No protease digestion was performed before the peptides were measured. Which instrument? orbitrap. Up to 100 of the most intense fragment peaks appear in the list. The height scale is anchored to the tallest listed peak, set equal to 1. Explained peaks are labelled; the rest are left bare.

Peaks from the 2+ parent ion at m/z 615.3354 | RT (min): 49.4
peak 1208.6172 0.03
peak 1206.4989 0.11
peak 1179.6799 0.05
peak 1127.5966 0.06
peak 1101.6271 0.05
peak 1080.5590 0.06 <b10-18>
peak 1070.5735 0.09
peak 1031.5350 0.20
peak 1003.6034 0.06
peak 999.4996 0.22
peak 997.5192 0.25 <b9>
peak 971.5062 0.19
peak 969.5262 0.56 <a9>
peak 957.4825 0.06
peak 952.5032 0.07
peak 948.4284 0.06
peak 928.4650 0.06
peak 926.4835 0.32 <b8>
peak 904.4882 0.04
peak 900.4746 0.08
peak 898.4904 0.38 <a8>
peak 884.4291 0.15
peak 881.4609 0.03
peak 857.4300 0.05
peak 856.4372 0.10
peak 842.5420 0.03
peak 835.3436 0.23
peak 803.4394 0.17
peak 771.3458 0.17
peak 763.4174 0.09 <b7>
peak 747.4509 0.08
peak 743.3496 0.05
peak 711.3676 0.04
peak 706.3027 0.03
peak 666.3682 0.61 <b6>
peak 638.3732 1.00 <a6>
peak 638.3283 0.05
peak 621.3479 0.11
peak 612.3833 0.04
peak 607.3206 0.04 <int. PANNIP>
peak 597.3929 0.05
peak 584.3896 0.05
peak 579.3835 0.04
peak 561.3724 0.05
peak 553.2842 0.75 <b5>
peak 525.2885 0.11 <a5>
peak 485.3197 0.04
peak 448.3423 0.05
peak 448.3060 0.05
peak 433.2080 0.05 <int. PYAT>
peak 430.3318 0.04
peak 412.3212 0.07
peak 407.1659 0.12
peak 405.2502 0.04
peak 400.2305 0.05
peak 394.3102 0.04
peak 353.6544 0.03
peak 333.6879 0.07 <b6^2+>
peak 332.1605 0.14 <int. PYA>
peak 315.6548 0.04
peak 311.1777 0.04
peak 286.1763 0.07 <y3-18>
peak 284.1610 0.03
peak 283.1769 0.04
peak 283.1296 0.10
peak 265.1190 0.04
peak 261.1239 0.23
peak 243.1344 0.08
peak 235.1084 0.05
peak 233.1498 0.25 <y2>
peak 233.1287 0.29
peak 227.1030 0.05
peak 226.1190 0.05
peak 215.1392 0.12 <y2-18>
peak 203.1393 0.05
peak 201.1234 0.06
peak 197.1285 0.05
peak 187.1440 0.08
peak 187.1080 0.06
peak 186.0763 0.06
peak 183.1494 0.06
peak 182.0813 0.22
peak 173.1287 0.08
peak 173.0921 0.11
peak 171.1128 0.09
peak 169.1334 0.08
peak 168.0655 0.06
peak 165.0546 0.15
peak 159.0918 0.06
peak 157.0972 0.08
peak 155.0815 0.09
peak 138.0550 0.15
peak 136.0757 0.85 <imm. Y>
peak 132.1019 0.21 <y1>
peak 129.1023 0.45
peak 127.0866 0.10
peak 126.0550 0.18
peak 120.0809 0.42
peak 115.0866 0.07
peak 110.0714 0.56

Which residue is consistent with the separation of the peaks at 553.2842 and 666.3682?
The observed gap, 113.0840, agrees with the residue mass of leucine or isoleucine (L/I), 113.0841.

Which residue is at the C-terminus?
The residue is leucine or isoleucine (L/I).

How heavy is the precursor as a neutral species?
From (m/z − 1.00728) × 2 we get 1228.656 Da.

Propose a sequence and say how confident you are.
RPANNIPYATL [99%]

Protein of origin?
Alpha-protein kinase 3 (ALPK3, Q96L96), residues 1509 to 1519.

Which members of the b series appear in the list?
b5, b6, b7, b8 and b9.

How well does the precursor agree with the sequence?
The m/z should be 615.3355 in theory, so the error is -0.1 ppm.

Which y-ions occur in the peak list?
y1 and y2.